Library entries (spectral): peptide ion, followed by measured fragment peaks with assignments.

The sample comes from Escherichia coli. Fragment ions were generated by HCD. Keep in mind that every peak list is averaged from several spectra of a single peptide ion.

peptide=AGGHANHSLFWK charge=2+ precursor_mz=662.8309
m/z 97.423 intensidad 24
m/z 101.071 intensidad 75 a2
m/z 101.108 intensidad 45 immonium K
m/z 102.055 intensidad 68
m/z 110.072 intensidad 305 immonium H
m/z 112.088 intensidad 30
m/z 115.087 intensidad 16
m/z 120.081 intensidad 229 immonium F
m/z 129.066 intensidad 20 b2
m/z 129.102 intensidad 999 y1-H2O
m/z 130.066 intensidad 54
m/z 130.086 intensidad 279 y1-NH3
m/z 132.081 intensidad 25
m/z 136.076 intensidad 231
m/z 147.113 intensidad 564 y1
m/z 157.109 intensidad 30
m/z 157.134 intensidad 20
m/z 158.093 intensidad 40 a3
m/z 159.092 intensidad 602 immonium W
m/z 164.082 intensidad 61
m/z 167.093 intensidad 86 GH-CO internal
m/z 169.098 intensidad 11
m/z 169.134 intensidad 25
m/z 170.060 intensidad 35
m/z 171.113 intensidad 22
m/z 175.087 intensidad 44
m/z 175.119 intensidad 319
m/z 185.092 intensidad 22
m/z 185.165 intensidad 38
m/z 186.088 intensidad 29 b3
m/z 186.124 intensidad 84
m/z 195.088 intensidad 19 GH internal
m/z 201.087 intensidad 21
m/z 201.123 intensidad 47 SL internal
m/z 209.105 intensidad 34 HA internal
m/z 213.160 intensidad 20
m/z 215.140 intensidad 63
m/z 216.098 intensidad 22
m/z 226.119 intensidad 19
m/z 240.134 intensidad 18
m/z 242.187 intensidad 30
m/z 243.134 intensidad 36
m/z 244.093 intensidad 31
m/z 288.171 intensidad 100
m/z 295.151 intensidad 242
m/z 298.156 intensidad 66
m/z 304.165 intensidad 24
m/z 306.160 intensidad 69 FW-CO internal
m/z 316.166 intensidad 128 y2-NH3
m/z 322.189 intensidad 22
m/z 333.192 intensidad 505 y2
m/z 334.155 intensidad 68 FW internal
m/z 341.220 intensidad 59
m/z 357.658 intensidad 38 b8-H2O^2+
m/z 366.190 intensidad 109 a5
m/z 366.661 intensidad 63 b8^2+
m/z 394.183 intensidad 133 b5
m/z 409.208 intensidad 34
m/z 414.198 intensidad 54 b9-H2O^2+
m/z 423.204 intensidad 102 b9^2+
m/z 433.214 intensidad 30
m/z 480.263 intensidad 190 y3
m/z 482.742 intensidad 39
m/z 483.815 intensidad 241
m/z 496.737 intensidad 78 b10^2+
m/z 508.226 intensidad 95 b6
m/z 523.263 intensidad 25
m/z 541.328 intensidad 130
m/z 567.783 intensidad 13
m/z 570.290 intensidad 55 y9^2+
m/z 583.321 intensidad 107
m/z 589.778 intensidad 18 b11^2+
m/z 593.345 intensidad 42 y4
m/z 598.372 intensidad 27
m/z 598.802 intensidad 29 y10^2+
m/z 599.302 intensidad 36 y10^2+ isotope
m/z 606.300 intensidad 33
m/z 617.289 intensidad 60 a7
m/z 627.307 intensidad 31 y11^2+
m/z 645.289 intensidad 123 b7
m/z 653.899 intensidad 90
m/z 654.308 intensidad 32
m/z 670.331 intensidad 46
m/z 680.377 intensidad 83 y5
m/z 714.304 intensidad 59 b8-H2O
m/z 732.315 intensidad 96 b8
m/z 756.335 intensidad 36
m/z 817.422 intensidad 100
m/z 827.391 intensidad 96 b9-H2O
m/z 844.429 intensidad 31
m/z 845.402 intensidad 180 b9
m/z 931.477 intensidad 120 y7
m/z 964.471 intensidad 88 a10
m/z 974.460 intensidad 53 b10-H2O
m/z 975.447 intensidad 64 b10-NH3
m/z 992.469 intensidad 364 b10
m/z 1002.518 intensidad 156 y8
m/z 1018.493 intensidad 89
m/z 1082.489 intensidad 81
m/z 1178.546 intensidad 69 b11
Posterior probability: 99%

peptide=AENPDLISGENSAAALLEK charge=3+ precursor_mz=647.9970
m/z 136.076 intensidad 909
m/z 147.113 intensidad 467 y1
m/z 155.082 intensidad 238
m/z 159.092 intensidad 402
m/z 173.092 intensidad 634 a2
m/z 175.119 intensidad 390
m/z 197.128 intensidad 287
m/z 201.087 intensidad 819 b2
m/z 201.123 intensidad 367 IS internal
m/z 212.103 intensidad 298 NP internal
m/z 213.087 intensidad 607 PD internal
m/z 215.139 intensidad 335
m/z 258.145 intensidad 327 y2-H2O
m/z 276.156 intensidad 427 y2
m/z 315.129 intensidad 364 b3
m/z 326.171 intensidad 698 PDL internal
m/z 389.239 intensidad 491 y3
m/z 502.323 intensidad 339 y4
m/z 527.212 intensidad 275 b5
m/z 573.360 intensidad 518 y5
m/z 640.298 intensidad 436 b6
m/z 644.398 intensidad 999 y6
m/z 715.435 intensidad 694 y7
m/z 802.464 intensidad 419 y8
m/z 1189.602 intensidad 329 y12
Posterior probability: 99%

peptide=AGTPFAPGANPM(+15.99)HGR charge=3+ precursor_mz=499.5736
m/z 110.072 intensidad 470 immonium H
m/z 113.072 intensidad 76
m/z 120.081 intensidad 139 immonium F
m/z 129.066 intensidad 82 b2
m/z 129.103 intensidad 615
m/z 130.087 intensidad 245
m/z 136.076 intensidad 367
m/z 141.103 intensidad 74 AP-CO internal
m/z 147.113 intensidad 297
m/z 153.103 intensidad 106
m/z 155.082 intensidad 91 PG internal
m/z 159.077 intensidad 70 GT internal
m/z 169.098 intensidad 85 AP internal
m/z 175.120 intensidad 170 y1
m/z 181.098 intensidad 138
m/z 184.109 intensidad 183
m/z 191.119 intensidad 67
m/z 217.135 intensidad 406 PF-CO internal
m/z 230.114 intensidad 138 b3
m/z 232.141 intensidad 94 y2
m/z 245.129 intensidad 460 PF internal
m/z 275.149 intensidad 143 y5-CH4SO^2+
m/z 307.148 intensidad 527 y5^2+
m/z 328.167 intensidad 160
m/z 364.170 intensidad 69 y6^2+
m/z 369.201 intensidad 235 y3
m/z 399.204 intensidad 60
m/z 411.200 intensidad 61
m/z 417.531 intensidad 72
m/z 423.206 intensidad 187 y12^3+
m/z 428.199 intensidad 68 y8^2+
m/z 444.727 intensidad 306 y9-CH4SO^2+
m/z 450.885 intensidad 81
m/z 452.236 intensidad 59 y4-CH4SO
m/z 468.214 intensidad 80 y9-NH3^2+
m/z 470.237 intensidad 91 PFAPG internal
m/z 476.726 intensidad 999 y9^2+
m/z 480.245 intensidad 123 y10-CH4SO^2+
m/z 512.245 intensidad 344 y10^2+
m/z 527.263 intensidad 116 b6-H2O
m/z 541.280 intensidad 62 PFAPGA internal
m/z 549.291 intensidad 240 y5-CH4SO
m/z 585.780 intensidad 77 y11^2+
m/z 613.289 intensidad 395 y5
m/z 634.303 intensidad 102 y12^2+
m/z 663.333 intensidad 61 y6-CH4SO
m/z 681.337 intensidad 54 b8-H2O
m/z 727.333 intensidad 89 y6
m/z 791.388 intensidad 94 y8-CH4SO
m/z 855.391 intensidad 96 y8
m/z 888.446 intensidad 189 y9-CH4SO
m/z 952.445 intensidad 277 y9
Posterior probability: 99%

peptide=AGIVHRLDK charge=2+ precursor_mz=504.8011
m/z 70.066 intensidad 80
m/z 72.082 intensidad 142 immonium V
m/z 73.048 intensidad 120
m/z 84.045 intensidad 19
m/z 84.082 intensidad 172 immonium K-NH3
m/z 86.097 intensidad 999 immonium L/I
m/z 91.058 intensidad 98
m/z 101.072 intensidad 32 a2
m/z 101.108 intensidad 19 immonium K
m/z 110.072 intensidad 123 immonium H
m/z 112.088 intensidad 22 immonium R-NH3
m/z 129.066 intensidad 43 b2
m/z 129.103 intensidad 229 y1-H2O
m/z 130.087 intensidad 98 y1-NH3
m/z 136.076 intensidad 19
m/z 143.118 intensidad 49 GI-CO internal
m/z 147.113 intensidad 159 y1
m/z 149.045 intensidad 99
m/z 150.046 intensidad 18
m/z 167.056 intensidad 200
m/z 168.057 intensidad 39
m/z 169.053 intensidad 21
m/z 171.113 intensidad 37 GI internal
m/z 175.120 intensidad 73
m/z 185.165 intensidad 49 IV-CO internal
m/z 197.129 intensidad 28
m/z 213.161 intensidad 17 IV internal
m/z 214.156 intensidad 52 a3
m/z 226.119 intensidad 20
m/z 237.136 intensidad 37 VH internal
m/z 239.096 intensidad 35
m/z 242.150 intensidad 360 b3
m/z 262.140 intensidad 75 y2
m/z 281.053 intensidad 21
m/z 294.168 intensidad 17 HR internal
m/z 299.063 intensidad 202
m/z 301.060 intensidad 134
m/z 311.178 intensidad 26
m/z 313.224 intensidad 42 a4
m/z 317.695 intensidad 22 b6^2+
m/z 320.183 intensidad 31
m/z 325.692 intensidad 29 y5-H2O^2+
m/z 334.696 intensidad 99 y5^2+
m/z 341.220 intensidad 22 b4
m/z 344.978 intensidad 42
m/z 345.978 intensidad 46
m/z 346.976 intensidad 37
m/z 359.030 intensidad 30
m/z 360.031 intensidad 34
m/z 361.029 intensidad 31
m/z 375.225 intensidad 70 y3
m/z 384.231 intensidad 228 y6^2+
m/z 385.222 intensidad 20 RLD internal
m/z 396.232 intensidad 25
m/z 400.986 intensidad 152
m/z 403.232 intensidad 25
m/z 405.237 intensidad 27
m/z 415.039 intensidad 28
m/z 416.039 intensidad 65
m/z 417.036 intensidad 78
m/z 418.996 intensidad 339
m/z 431.750 intensidad 94 b8^2+
m/z 440.760 intensidad 140
m/z 450.285 intensidad 28 a5
m/z 469.284 intensidad 137 y8^2+
m/z 478.280 intensidad 29 b5
m/z 495.799 intensidad 69 p-H2O^2+
m/z 522.280 intensidad 78 HRLD internal
m/z 531.326 intensidad 112 y4
m/z 540.290 intensidad 94
m/z 621.348 intensidad 68
m/z 634.380 intensidad 40 b6
m/z 639.359 intensidad 70
m/z 650.375 intensidad 47 y5-H2O
m/z 651.365 intensidad 34 y5-NH3
m/z 668.385 intensidad 401 y5
m/z 749.446 intensidad 25 y6-H2O
m/z 750.435 intensidad 25
m/z 767.454 intensidad 266 y6
m/z 862.490 intensidad 62 b8
m/z 880.513 intensidad 46
Posterior probability: 99%

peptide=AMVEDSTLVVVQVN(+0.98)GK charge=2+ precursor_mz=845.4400
m/z 101.072 intensidad 60 immonium Q
m/z 102.055 intensidad 61 immonium E
m/z 110.072 intensidad 370
m/z 120.081 intensidad 170
m/z 127.087 intensidad 324
m/z 129.102 intensidad 341 y1-H2O
m/z 130.087 intensidad 111 y1-NH3
m/z 133.043 intensidad 63
m/z 133.061 intensidad 155
m/z 136.076 intensidad 566
m/z 143.118 intensidad 27
m/z 145.061 intensidad 37
m/z 147.113 intensidad 230 y1
m/z 159.092 intensidad 90
m/z 171.113 intensidad 40
m/z 173.129 intensidad 30
m/z 175.090 intensidad 454 a2
m/z 175.119 intensidad 243
m/z 183.113 intensidad 35
m/z 185.165 intensidad 116 LV-CO internal
m/z 186.124 intensidad 76 y2-H2O
m/z 187.071 intensidad 78
m/z 197.129 intensidad 42 TL-H2O internal
m/z 199.144 intensidad 82 VV internal
m/z 200.140 intensidad 138
m/z 201.087 intensidad 42
m/z 201.124 intensidad 159 VE-CO internal
m/z 203.085 intensidad 999 b2
m/z 203.121 intensidad 70 MV-CO internal
m/z 204.099 intensidad 84
m/z 204.135 intensidad 326 y2
m/z 207.113 intensidad 83
m/z 213.160 intensidad 128 LV internal
m/z 215.139 intensidad 54 TL internal
m/z 226.119 intensidad 54
m/z 229.118 intensidad 236 VE internal
m/z 231.117 intensidad 64 MV internal
m/z 235.108 intensidad 255
m/z 240.135 intensidad 25
m/z 245.077 intensidad 58 ED internal
m/z 251.150 intensidad 86
m/z 257.131 intensidad 63
m/z 258.145 intensidad 60
m/z 261.156 intensidad 147
m/z 263.103 intensidad 83
m/z 272.087 intensidad 44
m/z 274.102 intensidad 220
m/z 274.187 intensidad 118
m/z 284.161 intensidad 38
m/z 301.151 intensidad 41 y3-H2O
m/z 302.152 intensidad 219 b3
m/z 308.171 intensidad 75
m/z 310.151 intensidad 217
m/z 314.098 intensidad 32
m/z 319.161 intensidad 410 y3
m/z 325.151 intensidad 34
m/z 332.194 intensidad 150
m/z 343.161 intensidad 66 QVN(+0.98) internal
m/z 344.145 intensidad 201 VED internal
m/z 345.178 intensidad 94
m/z 373.172 intensidad 134
m/z 389.144 intensidad 39
m/z 397.135 intensidad 48
m/z 399.188 intensidad 41
m/z 418.230 intensidad 292 y4
m/z 431.194 intensidad 72 b4
m/z 432.258 intensidad 32
m/z 442.229 intensidad 37 VQVN(+0.98) internal
m/z 510.220 intensidad 26
m/z 516.268 intensidad 65
m/z 528.286 intensidad 107
m/z 529.264 intensidad 198 y5-NH3
m/z 546.217 intensidad 61 b5
m/z 546.295 intensidad 253 y5
m/z 603.830 intensidad 117
m/z 615.337 intensidad 57
m/z 623.311 intensidad 115
m/z 645.363 intensidad 430 y6
m/z 680.340 intensidad 97
m/z 718.405 intensidad 327
m/z 744.429 intensidad 472 y7
m/z 765.427 intensidad 50
m/z 793.417 intensidad 159
m/z 829.377 intensidad 71 b8-H2O
m/z 843.496 intensidad 419 y8
m/z 899.484 intensidad 297
m/z 946.465 intensidad 51 b9
m/z 956.583 intensidad 200 y9
m/z 1023.555 intensidad 109
m/z 1057.626 intensidad 111 y10
m/z 1069.588 intensidad 216
m/z 1144.660 intensidad 132 y11
m/z 1206.643 intensidad 156
m/z 1259.683 intensidad 162 y12
m/z 1261.659 intensidad 77
m/z 1388.715 intensidad 153 y13
Posterior probability: 99%